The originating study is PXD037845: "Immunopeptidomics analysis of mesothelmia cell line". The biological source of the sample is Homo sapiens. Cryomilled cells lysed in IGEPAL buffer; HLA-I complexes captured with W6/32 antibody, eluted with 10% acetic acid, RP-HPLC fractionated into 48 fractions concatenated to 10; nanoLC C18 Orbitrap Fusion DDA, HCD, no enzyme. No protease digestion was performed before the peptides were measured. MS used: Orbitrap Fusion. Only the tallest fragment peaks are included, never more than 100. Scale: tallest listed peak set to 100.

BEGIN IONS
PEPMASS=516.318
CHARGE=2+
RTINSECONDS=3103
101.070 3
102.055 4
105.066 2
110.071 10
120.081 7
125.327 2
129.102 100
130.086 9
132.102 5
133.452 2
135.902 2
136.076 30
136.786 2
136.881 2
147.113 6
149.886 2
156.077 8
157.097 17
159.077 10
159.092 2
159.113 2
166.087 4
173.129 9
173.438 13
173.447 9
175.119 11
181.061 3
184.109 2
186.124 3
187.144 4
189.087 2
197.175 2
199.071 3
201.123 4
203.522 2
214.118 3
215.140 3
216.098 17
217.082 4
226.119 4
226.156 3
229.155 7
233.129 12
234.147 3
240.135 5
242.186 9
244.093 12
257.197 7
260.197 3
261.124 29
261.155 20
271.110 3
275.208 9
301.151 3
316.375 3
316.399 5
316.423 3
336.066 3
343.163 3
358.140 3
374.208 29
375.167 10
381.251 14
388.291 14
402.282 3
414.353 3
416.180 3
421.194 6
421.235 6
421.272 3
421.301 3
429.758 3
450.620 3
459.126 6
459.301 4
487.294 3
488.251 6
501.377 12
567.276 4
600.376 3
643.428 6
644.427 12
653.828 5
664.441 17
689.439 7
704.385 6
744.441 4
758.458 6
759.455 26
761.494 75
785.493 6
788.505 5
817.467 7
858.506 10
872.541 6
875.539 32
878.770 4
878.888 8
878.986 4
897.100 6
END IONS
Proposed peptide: GVNPYILKK
How sure: secure
Formula: C49H82N12O12 | Monoisotopic mass: 1030.6175 Da | Explained intensity: 53% | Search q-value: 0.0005 | Organism: Homo sapiens
Fragment ions:
129.102 a2
761.494 y6
875.539 y7
136.076 Imm-Y
374.208 internal-PYI
261.124 internal-PY
664.441 y5
157.097 b2
381.251 y6 2+
388.291 y3
233.129 internal-PY-CO
501.377 y4
858.506 y7-NH3
375.167 internal-NPY
242.186 internal-LK
275.208 y2
130.086 y1-NH3
257.197 y2-H2O
488.251 internal-NPYI
147.113 y1
429.758 y7-NH3 2+
487.294 internal-PYIL
214.118 internal-VN
186.124 internal-VN-CO